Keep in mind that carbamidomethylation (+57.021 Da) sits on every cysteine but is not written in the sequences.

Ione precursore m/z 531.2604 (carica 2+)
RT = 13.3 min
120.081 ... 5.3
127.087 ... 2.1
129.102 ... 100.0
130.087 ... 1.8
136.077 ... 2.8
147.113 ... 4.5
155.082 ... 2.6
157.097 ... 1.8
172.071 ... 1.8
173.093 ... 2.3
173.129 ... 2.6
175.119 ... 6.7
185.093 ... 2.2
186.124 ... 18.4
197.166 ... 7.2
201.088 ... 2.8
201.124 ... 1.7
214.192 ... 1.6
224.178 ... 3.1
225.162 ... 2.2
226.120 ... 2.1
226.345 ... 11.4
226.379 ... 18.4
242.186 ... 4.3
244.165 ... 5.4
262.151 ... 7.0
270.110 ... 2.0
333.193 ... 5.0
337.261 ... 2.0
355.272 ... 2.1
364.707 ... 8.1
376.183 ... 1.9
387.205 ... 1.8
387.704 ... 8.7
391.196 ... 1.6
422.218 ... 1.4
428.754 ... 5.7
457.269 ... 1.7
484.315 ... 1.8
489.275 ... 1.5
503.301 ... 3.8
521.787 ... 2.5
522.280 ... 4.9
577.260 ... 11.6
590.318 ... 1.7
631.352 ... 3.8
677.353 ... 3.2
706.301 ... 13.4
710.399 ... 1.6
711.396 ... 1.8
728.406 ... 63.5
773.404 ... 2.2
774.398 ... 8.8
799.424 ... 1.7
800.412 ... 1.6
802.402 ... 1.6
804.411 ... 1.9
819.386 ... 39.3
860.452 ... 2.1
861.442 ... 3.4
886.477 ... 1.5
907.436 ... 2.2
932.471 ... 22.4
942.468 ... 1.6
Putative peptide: EASPSTLNDK
P(correct): 0.90
PTMs: none
Formula: C43H72N12O19
Calculated mass: 1060.5037 Da
Mass error: +2.4 ppm
Protein: Ataxin-1 (ATXN1, P54253)
Residues: 404-413
Precursor neutral mass: 1060.506 Da
Stretches of unproven order: N8-D9
Fragment annotation:
* 129.102 = y1-H2O
* 130.087 = y1-NH3
* 147.113 = y1
* 173.093 = a2
* 201.088 = b2
* 270.110 = b3-H2O
* 376.183 = y3
* 387.704 = y7++
* 422.218 = y8-H2O++
* 489.275 = y4
* 590.318 = y5
* 677.353 = y6
* 774.398 = y7
* 861.442 = y8
* 932.471 = y9

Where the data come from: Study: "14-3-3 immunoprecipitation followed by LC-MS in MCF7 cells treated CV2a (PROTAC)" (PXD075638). Species of origin: Homo sapiens. Experimental condition: strain: MCF7; material: cells; extract: pan-14-3-3 immunoprecipitation. The protease used was trypsin. Instrument: Orbitrap Exploris 480, HCD.